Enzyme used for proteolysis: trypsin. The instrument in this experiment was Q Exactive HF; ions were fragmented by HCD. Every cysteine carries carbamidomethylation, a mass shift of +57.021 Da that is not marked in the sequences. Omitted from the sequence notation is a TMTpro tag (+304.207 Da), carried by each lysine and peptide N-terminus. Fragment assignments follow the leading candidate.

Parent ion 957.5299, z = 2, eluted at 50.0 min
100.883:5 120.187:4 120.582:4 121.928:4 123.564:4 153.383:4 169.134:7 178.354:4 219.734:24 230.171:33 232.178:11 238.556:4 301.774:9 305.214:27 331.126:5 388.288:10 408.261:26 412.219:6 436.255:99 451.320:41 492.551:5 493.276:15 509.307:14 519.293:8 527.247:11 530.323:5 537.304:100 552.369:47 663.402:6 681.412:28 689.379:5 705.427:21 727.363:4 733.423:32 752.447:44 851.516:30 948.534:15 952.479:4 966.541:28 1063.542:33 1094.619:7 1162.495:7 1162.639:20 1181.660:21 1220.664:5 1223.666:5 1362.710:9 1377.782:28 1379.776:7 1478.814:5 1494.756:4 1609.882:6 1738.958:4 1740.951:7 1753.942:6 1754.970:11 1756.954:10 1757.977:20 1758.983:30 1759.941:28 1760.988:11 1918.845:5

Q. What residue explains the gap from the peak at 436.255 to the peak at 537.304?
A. The gap amounts to 101.049; the matching residue is threonine (T) at residue mass 101.048.

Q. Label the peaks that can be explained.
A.
y1 +K	451.320
y2 +T	552.369
y3 +E	681.412
y4 +A	752.447
y5 +V	851.516
y6 +D	966.541
y10^2+	689.379
y11 +T	1478.814
b1 +M	436.255
b2 +T	537.304
b4 +PV	733.423
b7 +SQD	1063.542
y3-18	663.402
b2-18	519.293
a1	408.261
a2	509.307
a4	705.427
precursor-18^2+	948.534
internal-SQD	331.126
internal-PVSQ	412.219
internal-PVSQD	527.247
intact tag	305.214

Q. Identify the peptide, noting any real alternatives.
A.
  MTPVSQDVAETK: near certain